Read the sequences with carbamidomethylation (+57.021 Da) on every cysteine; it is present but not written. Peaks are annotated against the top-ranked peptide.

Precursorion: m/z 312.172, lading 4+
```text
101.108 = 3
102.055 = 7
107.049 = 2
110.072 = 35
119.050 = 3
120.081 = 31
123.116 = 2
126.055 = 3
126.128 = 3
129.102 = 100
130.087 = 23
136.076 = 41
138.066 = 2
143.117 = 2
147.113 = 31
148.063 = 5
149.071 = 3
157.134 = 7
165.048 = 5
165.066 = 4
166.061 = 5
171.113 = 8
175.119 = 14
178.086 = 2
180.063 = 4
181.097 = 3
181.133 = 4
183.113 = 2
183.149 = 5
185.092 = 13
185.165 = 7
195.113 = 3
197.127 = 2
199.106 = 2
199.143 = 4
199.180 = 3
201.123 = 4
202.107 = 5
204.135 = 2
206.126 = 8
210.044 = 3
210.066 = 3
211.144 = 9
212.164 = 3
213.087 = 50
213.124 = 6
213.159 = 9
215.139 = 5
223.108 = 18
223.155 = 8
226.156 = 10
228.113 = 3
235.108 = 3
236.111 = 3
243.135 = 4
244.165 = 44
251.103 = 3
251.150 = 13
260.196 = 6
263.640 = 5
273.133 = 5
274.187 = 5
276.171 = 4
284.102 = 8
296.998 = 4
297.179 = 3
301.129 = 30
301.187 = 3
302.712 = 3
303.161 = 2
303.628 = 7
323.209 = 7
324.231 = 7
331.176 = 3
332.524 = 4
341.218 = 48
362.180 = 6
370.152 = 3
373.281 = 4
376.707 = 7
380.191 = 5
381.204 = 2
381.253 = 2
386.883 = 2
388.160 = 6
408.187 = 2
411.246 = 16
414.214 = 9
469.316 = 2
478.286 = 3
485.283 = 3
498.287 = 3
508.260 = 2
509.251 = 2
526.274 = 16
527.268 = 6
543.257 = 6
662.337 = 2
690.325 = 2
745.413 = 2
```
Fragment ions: 147.113 is y1 | 244.165 is y2 | 341.218 is y3 | 171.113 is y3^2+ | 469.316 is y4 | 745.413 is y6 | 498.287 is y8^2+ | 332.524 is y8^3+ | 386.883 is y9^3+ | 251.103 is b2 | 388.160 is b3 | 129.102 is y1-H2O | 130.087 is y1-NH3 | 226.156 is y2-H2O | 323.209 is y3-H2O | 370.152 is b3-H2O | 223.108 is a2 | 362.180 is HLE-H2O internal | 380.191 is HLE internal | 414.214 is YHL internal | 543.257 is YHLE internal | 101.108 is imm(K) | 102.055 is imm(E) | 110.072 is imm(H) | 120.081 is imm(F) | 136.076 is imm(Y)
Top candidate: SYHLEFKPPK
Match probability: 99%
Runners-up: -
Chemical formula: C60H88N14O15
Theoretical neutral mass: 1244.6554 Da
Protein: Adenylate kinase (let-754, P34346)
Taxon: Caenorhabditis elegans
Order not fixed by the main ion series: E5-F6

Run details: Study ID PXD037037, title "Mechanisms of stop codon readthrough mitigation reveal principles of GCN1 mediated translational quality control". Species in the dataset: Caenorhabditis elegans and Homo sapiens. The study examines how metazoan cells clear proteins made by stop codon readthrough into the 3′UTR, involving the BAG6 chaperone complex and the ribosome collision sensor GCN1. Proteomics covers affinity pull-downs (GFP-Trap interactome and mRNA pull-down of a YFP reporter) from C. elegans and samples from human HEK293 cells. The peptides result from digestion with trypsin. Run on Q Exactive HF, fragmented with HCD.